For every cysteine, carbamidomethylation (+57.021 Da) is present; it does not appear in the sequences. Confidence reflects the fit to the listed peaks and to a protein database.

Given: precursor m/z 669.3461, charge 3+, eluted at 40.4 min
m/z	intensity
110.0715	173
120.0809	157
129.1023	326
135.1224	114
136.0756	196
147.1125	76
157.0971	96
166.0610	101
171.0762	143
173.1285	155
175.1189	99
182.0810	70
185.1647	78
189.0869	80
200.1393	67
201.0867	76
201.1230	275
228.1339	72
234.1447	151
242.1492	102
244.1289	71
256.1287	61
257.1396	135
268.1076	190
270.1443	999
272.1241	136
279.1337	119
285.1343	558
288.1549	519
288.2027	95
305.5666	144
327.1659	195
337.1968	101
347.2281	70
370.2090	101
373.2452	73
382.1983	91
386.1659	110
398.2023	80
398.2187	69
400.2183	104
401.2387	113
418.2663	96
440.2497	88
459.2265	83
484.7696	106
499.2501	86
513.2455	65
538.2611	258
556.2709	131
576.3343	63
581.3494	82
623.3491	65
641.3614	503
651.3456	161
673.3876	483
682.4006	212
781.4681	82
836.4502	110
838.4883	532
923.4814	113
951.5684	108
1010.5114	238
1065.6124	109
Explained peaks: 147.1125 [y1] | 234.1447 [y2] | 347.2281 [y3] | 418.2663 [y4] | 576.3343 [y6] | 673.3876 [y7] | 337.1968 [y7++] | 836.4502 [y8] | 923.4814 [y9] | 1010.5114 [y10] | 285.1343 [b2] | 398.2187 [b3] | 513.2455 [b4] | 129.1023 [y1-H2O] | 401.2387 [y4-NH3] | 201.1230 [y4-NH3++] | 257.1396 [a2] | 256.1287 [internal PSA] | 270.1443 [internal LSS-H2O] | 288.1549 [internal LSS] | 327.1659 [internal PSAA] | 440.2497 [internal PSAAL] | 110.0715 [imm. H] | 120.0809 [imm. F] | 136.0756 [imm. Y]
Call: FHLDKNQLSSYPSAALSK 0.90
PTMs: none | Theoretical neutral mass: 2005.0269 Da | Explained intensity: 52% | Bond coverage: 12 of 17 | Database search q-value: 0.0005 | Organism: Mus musculus | Observed mass: 2005.016 Da | Residues whose order the peaks leave open: F1-H2, K5-L8, S13-A14

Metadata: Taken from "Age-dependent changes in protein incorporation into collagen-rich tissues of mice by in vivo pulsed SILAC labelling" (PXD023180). Species sampled: Mus musculus. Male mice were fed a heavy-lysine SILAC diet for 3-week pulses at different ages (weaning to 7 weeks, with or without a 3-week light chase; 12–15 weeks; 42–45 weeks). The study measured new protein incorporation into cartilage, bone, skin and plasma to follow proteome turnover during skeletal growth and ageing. Bone/cartilage: DTT/IAA, 4 M GuHCl, trypsin; plasma and cryomilled skin: urea/SDS extraction, methanol/chloroform precipitation, trypsin; C18 SPE. Nano-LC (50 cm EASY-Spray, 60 min gradient) on Orbitrap Fusion Lumos or Q Exactive HF. Digestion enzyme: trypsin. Fragmentation used: HCD.